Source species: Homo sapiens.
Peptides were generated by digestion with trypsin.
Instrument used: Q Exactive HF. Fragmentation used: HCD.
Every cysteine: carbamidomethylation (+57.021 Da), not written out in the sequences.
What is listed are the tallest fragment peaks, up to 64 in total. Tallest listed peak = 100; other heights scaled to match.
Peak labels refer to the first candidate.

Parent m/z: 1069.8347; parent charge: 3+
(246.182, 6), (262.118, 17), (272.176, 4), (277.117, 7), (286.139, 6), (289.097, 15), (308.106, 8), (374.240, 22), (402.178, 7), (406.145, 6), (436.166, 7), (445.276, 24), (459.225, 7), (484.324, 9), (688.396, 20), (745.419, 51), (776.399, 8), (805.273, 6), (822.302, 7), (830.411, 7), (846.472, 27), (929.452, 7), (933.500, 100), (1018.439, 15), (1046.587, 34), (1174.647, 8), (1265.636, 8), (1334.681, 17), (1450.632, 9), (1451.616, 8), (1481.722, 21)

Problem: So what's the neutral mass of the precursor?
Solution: Using (m/z − 1.00728) × 3, the mass is 3206.482 Da.

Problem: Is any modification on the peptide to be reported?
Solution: No reportable modification.

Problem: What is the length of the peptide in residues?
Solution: A total of 30 residues.

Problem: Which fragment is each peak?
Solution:
- 246.182: y2 +VK
- 374.240: y4 +GA
- 445.276: y5 +A
- 688.396: y8 +GSV
- 745.419: y9 +G
- 846.472: y10 +T
- 933.500: y11 +S
- 1046.587: y12 +L
- 1174.647: y13 +Q
- 1334.681: y14 +C
- 1481.722: y15 +F
- 262.118: b2 +FN
- 822.302: b7
- 1018.439: b9 +PV
- 1450.632: b13
- 805.273: b7-NH3
- 277.117: internal FE
- 286.139: internal VGE
- 289.097: internal CQ
- 308.106: internal FC
- 402.178: internal CQL
- 436.166: internal FCQ
- 459.225: internal PVFD

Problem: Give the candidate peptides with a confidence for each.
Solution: FNVGEDCPVFDGLFEFCQLSTGGSVAGAVK
Estimated probability: 0.99